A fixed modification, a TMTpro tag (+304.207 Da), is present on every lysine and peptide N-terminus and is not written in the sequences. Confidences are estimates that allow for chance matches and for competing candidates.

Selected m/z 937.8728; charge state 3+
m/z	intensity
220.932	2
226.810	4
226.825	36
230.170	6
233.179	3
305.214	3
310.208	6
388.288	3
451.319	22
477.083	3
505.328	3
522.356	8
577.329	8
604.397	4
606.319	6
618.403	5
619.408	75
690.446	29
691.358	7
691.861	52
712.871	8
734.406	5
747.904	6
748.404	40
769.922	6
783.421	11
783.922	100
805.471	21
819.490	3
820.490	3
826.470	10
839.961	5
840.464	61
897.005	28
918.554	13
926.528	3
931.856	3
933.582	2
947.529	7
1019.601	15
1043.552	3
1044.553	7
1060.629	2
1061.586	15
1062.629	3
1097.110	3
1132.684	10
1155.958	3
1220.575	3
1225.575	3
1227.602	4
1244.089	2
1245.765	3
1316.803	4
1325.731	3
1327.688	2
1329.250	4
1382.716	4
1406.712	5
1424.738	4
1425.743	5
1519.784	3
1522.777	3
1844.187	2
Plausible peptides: {"WDKDNDIAILTLDAPAK": "confident"}
Elemental formula: C109[13C]21H210N24[15N]6O37; Bond coverage: 13 of 16; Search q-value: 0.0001; Organism: Bdellovibrio bacteriovorus; Neutral mass: 2810.597 Da; Order not fixed by the main ion series: W1-D2, K3-D4, N5-D6
Assigned peaks: cleaved tag at 305.214; y(3)^2 at 310.208; y(1) at 451.319; y(2)-17 at 505.328; y(2) at 522.356; b(4)^2 at 577.329; b(2) at 606.319; y(3) at 619.408; y(4) at 690.446; b(6)^2 at 691.861; b(7)^2 at 748.404; b(8)^2 at 783.922; y(5) at 805.471; b(9)^2 at 840.464; b(10)^2 at 897.005; y(6) at 918.554; b(11)^2 at 947.529; y(7) at 1019.601; b(13)^2 at 1061.586; b(14)^2 at 1097.110; y(8) at 1132.684; y(9) at 1245.765; y(10) at 1316.803; b(6) at 1382.716

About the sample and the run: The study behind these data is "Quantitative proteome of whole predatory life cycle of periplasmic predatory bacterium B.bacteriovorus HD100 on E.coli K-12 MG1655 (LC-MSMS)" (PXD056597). The sample material stems from Bdellovibrio bacteriovorus HD100. Sample conditions: strain: HD100 and K-12 MG1655; material: cell pellet; genotype: wild type; medium: Ca/HEPES buffer. Enzyme: trypsin. Which instrument? Orbitrap Fusion Lumos.